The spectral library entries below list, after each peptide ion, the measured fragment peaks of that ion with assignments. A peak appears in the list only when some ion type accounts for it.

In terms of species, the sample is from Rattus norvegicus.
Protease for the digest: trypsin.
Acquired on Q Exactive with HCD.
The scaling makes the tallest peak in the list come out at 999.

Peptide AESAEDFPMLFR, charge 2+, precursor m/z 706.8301
159.076	186	internal SA
173.092	716	a(2)
175.119	382	y(1)
201.087	808	b(2)
270.108	437	b(3)-H2O
288.118	367	b(3)
322.186	123	y(2)
341.146	184	b(4)-H2O
403.148	105	internal SAED
663.363	999	y(5)
810.430	731	y(6)
925.453	561	y(7)
1054.500	472	y(8)
1125.541	254	y(9)
1212.573	423	y(10)
Assignment confidence: confident

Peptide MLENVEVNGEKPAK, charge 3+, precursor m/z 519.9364
147.113	154	y(1)
201.124	167	y(2)-NH3
217.137	999	a(2)
245.131	194	b(2)
301.114	74	internal NGE
315.202	285	y(3)
325.151	121	internal ENV-H2O
343.161	147	internal ENV
357.178	69	internal LEN
443.295	87	y(4)
629.361	160	y(6)
743.406	318	y(7)
842.474	235	y(8)
971.516	299	y(9)
1070.579	91	y(10)
Assignment confidence: confident

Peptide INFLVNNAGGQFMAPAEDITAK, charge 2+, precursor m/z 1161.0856
147.113	57	y(1)
218.150	55	y(2)
228.134	427	b(2)
261.160	69	internal FL
262.118	82	internal NF
319.197	143	y(3)
347.209	54	a(3)
375.202	765	b(3)
413.165	102	internal PAED
432.282	86	y(4)
460.290	68	a(4)
474.272	199	internal NFLV
488.285	165	b(4)
526.251	56	internal PAEDI
547.310	130	y(5)
587.356	56	b(5)
676.354	74	y(6)
826.426	55	y(8)-H2O
844.441	999	y(8)
869.452	90	b(8)-NH3
886.480	85	b(8)
915.477	422	y(9)
1046.516	194	y(10)
1193.589	240	y(11)
1304.609	51	y(12)-NH3
1378.665	141	y(13)
1435.686	404	y(14)
1506.727	163	y(15)
1620.758	129	y(16)
1717.782	57	y(17)-NH3
1734.819	242	y(17)
1833.900	93	y(18)
Assignment confidence: confident